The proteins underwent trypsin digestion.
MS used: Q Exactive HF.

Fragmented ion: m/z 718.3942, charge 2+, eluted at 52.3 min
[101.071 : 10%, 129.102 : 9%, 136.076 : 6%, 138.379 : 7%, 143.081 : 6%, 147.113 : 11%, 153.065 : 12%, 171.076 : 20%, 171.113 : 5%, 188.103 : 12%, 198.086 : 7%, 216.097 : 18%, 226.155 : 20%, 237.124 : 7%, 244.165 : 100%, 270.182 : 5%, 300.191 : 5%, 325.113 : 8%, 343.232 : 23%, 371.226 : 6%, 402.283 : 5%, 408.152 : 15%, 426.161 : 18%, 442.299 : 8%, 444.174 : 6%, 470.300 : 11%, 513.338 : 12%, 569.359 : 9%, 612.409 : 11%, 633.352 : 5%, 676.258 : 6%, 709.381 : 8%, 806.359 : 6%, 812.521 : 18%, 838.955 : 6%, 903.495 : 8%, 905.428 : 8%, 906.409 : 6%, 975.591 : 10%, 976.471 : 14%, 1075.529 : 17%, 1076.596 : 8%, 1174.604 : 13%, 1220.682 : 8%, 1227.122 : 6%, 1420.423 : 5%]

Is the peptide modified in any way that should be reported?
No, none.

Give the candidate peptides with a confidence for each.
QSGSTYSLVAVVPK
Confidence: 99%

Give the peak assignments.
[(147.113, "y1"), (244.165, "y2"), (343.232, "y3"), (442.299, "y4"), (513.338, "y5"), (612.409, "y6"), (812.521, "y8"), (975.591, "y9"), (1220.682, "y12"), (216.097, "b2"), (129.102, "y1-H2O"), (226.155, "y2-H2O"), (198.086, "b2-H2O"), (444.174, "b5-NH3"), (806.359, "b8-H2O"), (905.428, "b9-H2O"), (906.409, "b9-NH3"), (976.471, "b10-H2O"), (1075.529, "b11-H2O"), (1174.604, "b12-H2O"), (101.071, "a1"), (188.103, "a2"), (709.381, "precursor-H2O 2+"), (171.113, "internal VA"), (270.182, "internal VAV"), (300.191, "internal SLV"), (371.226, "internal SLVA"), (136.076, "imm Y")]

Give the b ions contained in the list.
b2.

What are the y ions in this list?
y1, y2, y3, y4, y5, y6, y8, y9 and y12.